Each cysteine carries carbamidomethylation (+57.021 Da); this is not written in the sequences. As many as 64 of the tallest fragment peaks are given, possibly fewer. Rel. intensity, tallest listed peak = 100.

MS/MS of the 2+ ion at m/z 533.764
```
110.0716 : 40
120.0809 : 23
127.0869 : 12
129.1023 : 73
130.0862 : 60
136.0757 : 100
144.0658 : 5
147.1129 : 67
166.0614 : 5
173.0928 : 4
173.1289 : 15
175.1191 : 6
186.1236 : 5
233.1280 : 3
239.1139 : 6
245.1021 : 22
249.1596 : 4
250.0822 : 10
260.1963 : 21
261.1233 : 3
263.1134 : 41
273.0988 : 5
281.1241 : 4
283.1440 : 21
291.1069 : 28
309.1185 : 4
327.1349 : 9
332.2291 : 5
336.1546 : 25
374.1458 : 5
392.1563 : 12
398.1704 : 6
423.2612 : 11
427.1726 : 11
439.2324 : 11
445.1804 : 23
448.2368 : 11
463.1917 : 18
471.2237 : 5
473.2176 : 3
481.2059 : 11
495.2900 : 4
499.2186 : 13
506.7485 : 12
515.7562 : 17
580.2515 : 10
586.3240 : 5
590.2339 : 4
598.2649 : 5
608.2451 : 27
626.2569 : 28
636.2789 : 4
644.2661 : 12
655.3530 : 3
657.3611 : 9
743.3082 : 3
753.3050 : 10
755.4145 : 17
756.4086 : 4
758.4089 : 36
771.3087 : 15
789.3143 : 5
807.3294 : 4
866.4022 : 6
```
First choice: GGPGPDYYLK (0.90)
Chemical formula: C50H71N11O15; Calculated monoisotopic mass: 1065.5131 Da; Explained intensity: 41%; Backbone bonds with an ion: 4 of 9; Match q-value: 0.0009; Source protein: Inactive heparanase-2 (HPSE2, Q8WWQ2); Position in protein: 136-145; Taxon: Homo sapiens; Measured neutral mass: 1065.513 Da
Peak annotations: 136.0757 is Imm-Y, 129.1023 is y1-H2O, 147.1129 is y1, 130.0862 is y1-NH3, 626.2569 is b7-H2O, 260.1963 is y2, 463.1917 is b6-H2O, 644.2661 is b7, 423.2612 is y3, 481.2059 is b6, 586.3240 is y4, 789.3143 is b8-H2O, 807.3294 is b8

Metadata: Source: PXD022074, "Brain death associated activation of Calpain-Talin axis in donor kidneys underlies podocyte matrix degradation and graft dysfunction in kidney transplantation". Sample origin: Homo sapiens. Protease used: trypsin. Acquisition was done on Q Exactive HF.